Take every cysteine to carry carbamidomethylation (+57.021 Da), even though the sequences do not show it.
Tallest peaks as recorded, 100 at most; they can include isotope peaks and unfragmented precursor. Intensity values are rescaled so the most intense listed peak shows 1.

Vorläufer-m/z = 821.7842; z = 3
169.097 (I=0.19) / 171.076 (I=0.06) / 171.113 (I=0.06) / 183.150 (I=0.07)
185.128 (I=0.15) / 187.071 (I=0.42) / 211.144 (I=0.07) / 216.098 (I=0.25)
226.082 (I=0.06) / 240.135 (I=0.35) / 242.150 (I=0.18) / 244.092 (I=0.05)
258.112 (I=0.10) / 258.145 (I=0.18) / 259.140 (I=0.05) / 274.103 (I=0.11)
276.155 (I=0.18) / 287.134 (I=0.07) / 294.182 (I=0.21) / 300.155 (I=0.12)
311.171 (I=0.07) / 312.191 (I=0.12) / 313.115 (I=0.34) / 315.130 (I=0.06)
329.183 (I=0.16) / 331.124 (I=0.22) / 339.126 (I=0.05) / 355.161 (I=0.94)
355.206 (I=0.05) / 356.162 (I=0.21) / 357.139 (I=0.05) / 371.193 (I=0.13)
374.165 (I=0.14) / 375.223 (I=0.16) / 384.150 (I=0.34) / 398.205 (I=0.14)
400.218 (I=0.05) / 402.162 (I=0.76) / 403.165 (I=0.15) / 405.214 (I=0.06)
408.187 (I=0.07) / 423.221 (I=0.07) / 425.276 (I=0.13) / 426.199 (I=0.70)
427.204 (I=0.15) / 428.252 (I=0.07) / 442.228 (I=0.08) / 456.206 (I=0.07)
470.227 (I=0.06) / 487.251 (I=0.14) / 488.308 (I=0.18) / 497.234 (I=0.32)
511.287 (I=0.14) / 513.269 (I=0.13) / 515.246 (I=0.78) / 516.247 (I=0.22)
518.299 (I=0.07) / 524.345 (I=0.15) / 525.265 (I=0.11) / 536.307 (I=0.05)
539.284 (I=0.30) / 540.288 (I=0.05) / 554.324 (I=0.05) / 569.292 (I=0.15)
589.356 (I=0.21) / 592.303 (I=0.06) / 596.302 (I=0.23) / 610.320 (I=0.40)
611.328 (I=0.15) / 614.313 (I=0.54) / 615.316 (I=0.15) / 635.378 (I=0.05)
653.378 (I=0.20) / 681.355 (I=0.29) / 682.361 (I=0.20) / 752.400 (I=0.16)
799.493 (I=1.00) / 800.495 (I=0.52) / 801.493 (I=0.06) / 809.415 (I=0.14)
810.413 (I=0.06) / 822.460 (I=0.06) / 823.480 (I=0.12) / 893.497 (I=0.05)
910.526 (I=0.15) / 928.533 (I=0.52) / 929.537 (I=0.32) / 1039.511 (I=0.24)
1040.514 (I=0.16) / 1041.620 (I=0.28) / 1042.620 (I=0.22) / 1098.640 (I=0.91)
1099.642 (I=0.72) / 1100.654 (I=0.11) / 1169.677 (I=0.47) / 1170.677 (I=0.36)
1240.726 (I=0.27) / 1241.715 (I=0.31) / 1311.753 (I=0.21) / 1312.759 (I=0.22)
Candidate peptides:
1. DASGALVPAADALAAAGIEPLTLVEK | 99%
Mods: none
Chemical formula: C109H183N27O37
Theoretical neutral mass: 2462.3268 Da
Mass error: +1.6 ppm
Share of listed intensity explained: 80%
Bond coverage: 18 of 25
Measured neutral mass: 2462.331 Da
Matched peaks: {"169.10": "int. PA", "171.11": "int. GI", "183.15": "int. PL-CO", "185.13": "int. AL", "187.07": "b2", "211.14": "int. PL", "216.10": "int. ASG", "240.14": "int. PAA", "242.15": "int. GAL", "258.15": "y2-H2O", "274.10": "b3", "276.16": "y2", "287.13": "int. ASGA", "294.18": "int. PLT-H2O", "300.16": "int. DAL", "312.19": "int. PLT", "313.12": "b4-H2O", "329.18": "int. SGAL", "331.12": "b4", "355.16": "int. PAAD", "356.16": "int. PAAD M+1", "371.19": "int. ADAL", "374.17": "a5", "375.22": "y3", "384.15": "b5-H2O", "402.16": "b5", "403.17": "b5 M+1", "425.28": "int. PLTL", "426.20": "int. PAADA", "427.20": "int. PAADA M+1", "487.25": "a6", "488.31": "y4", "497.23": "b6-H2O", "515.25": "b6", "516.25": "b6 M+1", "524.35": "int. PLTLV", "539.28": "int. PAADAL", "540.29": "int. PAADAL M+1", "589.36": "y5", "596.30": "b7-H2O", "614.31": "b7", "615.32": "b7 M+1", "799.49": "y7", "800.50": "y7 M+1", "801.49": "y7 M+2", "910.53": "y8-H2O", "928.53": "y8", "929.54": "y8 M+1", "1039.51": "b12", "1040.51": "b12 M+1", "1041.62": "y9", "1042.62": "y9 M+1", "1098.64": "y10", "1099.64": "y10 M+1", "1100.65": "y10 M+2", "1169.68": "y11", "1170.68": "y11 M+1", "1240.73": "y12", "1311.75": "y13", "1312.76": "y13 M+1"}

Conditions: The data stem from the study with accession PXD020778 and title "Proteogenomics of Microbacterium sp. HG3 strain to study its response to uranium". Source species: Microbacterium sp. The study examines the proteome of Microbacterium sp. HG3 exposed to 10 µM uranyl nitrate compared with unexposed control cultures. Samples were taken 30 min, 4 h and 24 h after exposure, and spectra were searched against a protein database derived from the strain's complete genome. Sample details: strain: HG3. For digestion, trypsin was used. Spectra were acquired on Q Exactive HF.